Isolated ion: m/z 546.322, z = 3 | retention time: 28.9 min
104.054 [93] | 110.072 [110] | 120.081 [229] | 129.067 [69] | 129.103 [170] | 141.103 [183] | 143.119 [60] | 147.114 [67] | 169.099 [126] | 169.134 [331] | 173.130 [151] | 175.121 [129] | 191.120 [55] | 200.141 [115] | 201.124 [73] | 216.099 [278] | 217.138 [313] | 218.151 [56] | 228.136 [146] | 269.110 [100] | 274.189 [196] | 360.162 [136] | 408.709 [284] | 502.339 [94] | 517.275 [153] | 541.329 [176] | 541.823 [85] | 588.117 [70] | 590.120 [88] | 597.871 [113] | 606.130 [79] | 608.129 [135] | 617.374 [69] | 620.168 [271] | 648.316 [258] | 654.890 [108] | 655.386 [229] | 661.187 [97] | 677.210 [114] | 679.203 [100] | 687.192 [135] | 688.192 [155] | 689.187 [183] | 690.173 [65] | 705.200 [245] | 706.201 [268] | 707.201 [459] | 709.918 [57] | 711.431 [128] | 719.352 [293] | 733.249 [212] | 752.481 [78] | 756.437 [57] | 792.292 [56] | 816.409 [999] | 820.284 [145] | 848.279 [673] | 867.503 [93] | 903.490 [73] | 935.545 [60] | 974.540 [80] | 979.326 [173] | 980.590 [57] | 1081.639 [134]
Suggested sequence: TNLNITIDHLLGGKK [0.90]
Modified residues: none; Elemental formula: C72H125N21O22; Theoretical neutral mass: 1635.9308 Da; Share of listed intensity explained: 15%; Backbone bonds with an ion: 9 of 14; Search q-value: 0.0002; Precursor neutral mass: 1635.944 Da
Explained peaks:
- b2, 216.099
- y10^2+, 541.329
- y1-H2O, 129.103
- y10, 1081.639
- y13^2+, 711.431
- y11^2+, 597.871
- imm(H), 110.072
- y12^2+, 654.890
- y5, 502.339
- y8, 867.503
- y7, 752.481
- y1, 147.114
- y9, 980.590

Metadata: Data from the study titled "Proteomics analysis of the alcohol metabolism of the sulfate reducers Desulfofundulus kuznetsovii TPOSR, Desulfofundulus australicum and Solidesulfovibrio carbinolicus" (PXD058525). Conditions of this sample: material: cells; genotype: wild type; treatment: electron donor: ethanol; dose: 20 mM; medium: sulfate basal medium with cobalt and vitamin B12; time: mid-exponential phase. Proteins were digested with trypsin. The fragmentation method was HCD, and the measurements were made on Orbitrap Exploris 480.